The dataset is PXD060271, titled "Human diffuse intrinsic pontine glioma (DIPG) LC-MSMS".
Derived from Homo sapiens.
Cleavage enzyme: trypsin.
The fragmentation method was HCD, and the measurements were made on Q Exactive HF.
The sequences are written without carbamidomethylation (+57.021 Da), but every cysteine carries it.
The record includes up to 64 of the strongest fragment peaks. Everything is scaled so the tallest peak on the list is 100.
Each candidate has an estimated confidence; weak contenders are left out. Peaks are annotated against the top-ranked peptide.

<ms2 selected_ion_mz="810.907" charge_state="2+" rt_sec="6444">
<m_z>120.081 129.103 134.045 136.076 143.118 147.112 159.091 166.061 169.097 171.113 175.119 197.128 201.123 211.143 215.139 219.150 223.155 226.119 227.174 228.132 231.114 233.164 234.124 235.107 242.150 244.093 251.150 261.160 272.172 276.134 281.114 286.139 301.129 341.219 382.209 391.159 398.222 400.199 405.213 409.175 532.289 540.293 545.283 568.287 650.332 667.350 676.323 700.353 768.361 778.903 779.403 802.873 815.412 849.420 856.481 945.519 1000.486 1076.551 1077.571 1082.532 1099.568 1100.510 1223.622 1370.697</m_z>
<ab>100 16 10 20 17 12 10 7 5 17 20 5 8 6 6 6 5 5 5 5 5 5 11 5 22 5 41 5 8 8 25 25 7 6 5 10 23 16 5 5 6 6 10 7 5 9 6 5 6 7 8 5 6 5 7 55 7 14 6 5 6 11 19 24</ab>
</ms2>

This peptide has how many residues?
The peptide is 14 residues long.

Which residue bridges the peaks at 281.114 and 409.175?
For a gap of 128.061, the match is glutamine (Q), with residue mass 128.059.

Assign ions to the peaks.
Imm-F = 120.081, y1 = 134.045, a2 = 143.118, Imm-W = 159.091, b2 = 171.113, y2 = 281.114, b3 = 286.139, int. VLQ = 341.219, int. PAVN = 382.209, y3-H2O = 391.159, int. VNW = 400.199, y3 = 409.175, int. PAVNW = 568.287, int. PAVNWV = 667.350, b9 = 1000.486, b10-NH3 = 1082.532, b10 = 1099.568

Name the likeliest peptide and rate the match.
GLDFPAVNWVLQFD (confidence 99%)

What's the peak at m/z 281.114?
The peak at m/z 281.114 belongs to y2, i.e. the last 2 residues (FD), charge 1+.

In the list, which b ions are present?
b2, b3, b9 and b10.

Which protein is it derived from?
Probable ATP-dependent RNA helicase DDX10 (DDX10, Q13206), residues 378 to 391.